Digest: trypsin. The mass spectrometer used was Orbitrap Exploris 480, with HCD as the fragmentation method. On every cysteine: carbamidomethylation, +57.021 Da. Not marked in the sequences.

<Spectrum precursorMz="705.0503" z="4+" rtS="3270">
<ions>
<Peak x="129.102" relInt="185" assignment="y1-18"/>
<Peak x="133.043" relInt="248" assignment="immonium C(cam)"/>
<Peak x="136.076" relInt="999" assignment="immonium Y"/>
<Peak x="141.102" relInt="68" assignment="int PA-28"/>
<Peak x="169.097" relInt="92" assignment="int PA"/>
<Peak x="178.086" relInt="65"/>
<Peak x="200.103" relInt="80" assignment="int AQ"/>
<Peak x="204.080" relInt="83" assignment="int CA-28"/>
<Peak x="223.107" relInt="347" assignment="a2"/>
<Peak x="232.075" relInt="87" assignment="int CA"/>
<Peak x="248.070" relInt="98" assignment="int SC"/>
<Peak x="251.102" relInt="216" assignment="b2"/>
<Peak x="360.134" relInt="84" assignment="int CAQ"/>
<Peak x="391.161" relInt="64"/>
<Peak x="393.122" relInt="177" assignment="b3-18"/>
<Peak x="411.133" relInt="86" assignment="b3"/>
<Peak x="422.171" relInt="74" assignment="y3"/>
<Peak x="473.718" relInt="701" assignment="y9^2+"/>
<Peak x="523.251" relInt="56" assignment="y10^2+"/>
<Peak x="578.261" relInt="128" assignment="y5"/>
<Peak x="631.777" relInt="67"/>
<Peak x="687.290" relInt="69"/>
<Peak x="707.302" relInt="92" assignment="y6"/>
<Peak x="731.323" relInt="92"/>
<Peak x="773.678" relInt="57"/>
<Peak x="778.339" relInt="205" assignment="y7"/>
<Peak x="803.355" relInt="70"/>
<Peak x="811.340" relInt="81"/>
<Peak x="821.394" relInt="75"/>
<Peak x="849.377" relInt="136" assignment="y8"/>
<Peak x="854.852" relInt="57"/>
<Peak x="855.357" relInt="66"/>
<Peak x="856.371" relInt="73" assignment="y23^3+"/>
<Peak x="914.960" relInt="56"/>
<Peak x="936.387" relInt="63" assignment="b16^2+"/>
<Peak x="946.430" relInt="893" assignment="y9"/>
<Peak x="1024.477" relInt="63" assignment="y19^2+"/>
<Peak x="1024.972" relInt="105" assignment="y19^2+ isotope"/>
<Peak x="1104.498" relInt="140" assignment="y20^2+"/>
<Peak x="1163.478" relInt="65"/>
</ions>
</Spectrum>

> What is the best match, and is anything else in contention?
YSCAQCGSVYHDTDKVPAAEGVCDK, 99%

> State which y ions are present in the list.
y3, y5, y6, y7, y8, y9, y10, y19, y20 and y23.

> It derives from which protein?
Adenylate kinase (adk1, Q1MIC0, Rhizobium johnstonii), residues 128 to 152; number of other genes with the same peptide: 1.